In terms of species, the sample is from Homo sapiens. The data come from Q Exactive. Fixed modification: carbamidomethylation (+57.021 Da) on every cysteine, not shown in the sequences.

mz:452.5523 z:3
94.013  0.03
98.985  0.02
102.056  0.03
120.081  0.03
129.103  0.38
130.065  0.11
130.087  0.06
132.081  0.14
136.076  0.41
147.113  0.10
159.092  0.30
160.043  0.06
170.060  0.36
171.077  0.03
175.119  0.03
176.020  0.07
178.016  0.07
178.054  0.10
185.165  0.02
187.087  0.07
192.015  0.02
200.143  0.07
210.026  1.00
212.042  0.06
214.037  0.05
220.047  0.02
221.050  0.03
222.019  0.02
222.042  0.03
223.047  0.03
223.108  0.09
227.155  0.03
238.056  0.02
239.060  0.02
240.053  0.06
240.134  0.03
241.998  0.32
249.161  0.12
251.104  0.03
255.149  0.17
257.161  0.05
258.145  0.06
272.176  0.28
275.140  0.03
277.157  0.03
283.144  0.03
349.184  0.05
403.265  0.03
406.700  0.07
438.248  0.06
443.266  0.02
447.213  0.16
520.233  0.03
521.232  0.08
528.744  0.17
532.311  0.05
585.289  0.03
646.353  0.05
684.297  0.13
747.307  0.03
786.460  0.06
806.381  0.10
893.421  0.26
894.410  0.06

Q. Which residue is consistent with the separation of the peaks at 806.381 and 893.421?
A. The distance between the peaks is 87.040, which fits the residue mass of serine (S), 87.032.

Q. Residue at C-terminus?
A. Residue: lysine (K).

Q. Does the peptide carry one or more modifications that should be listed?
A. No, nothing to report.

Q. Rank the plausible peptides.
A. WIYSCNEKQK
Reliability: secure
Other contenders: nothing close

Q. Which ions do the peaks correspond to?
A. y1 at 147.113, y3 at 403.265, y4 at 532.311, y5 at 646.353, y6 at 806.381, y7 at 893.421, y7++ at 447.213, y8++ at 528.744, y9++ at 585.289, y1-H2O at 129.103, y1-NH3 at 130.087, y2-H2O at 257.161, y2-NH3 at 258.145, y8-NH3++ at 520.233, a2 at 272.176, Imm-E at 102.056, Imm-Y at 136.076, Imm-W at 159.092, y7 isotope at 894.410

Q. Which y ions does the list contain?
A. y1, y3, y4, y5, y6, y7, y8 and y9.

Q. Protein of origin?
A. DNA repair protein XRCC1 (XRCC1, P18887), residues 611 to 620.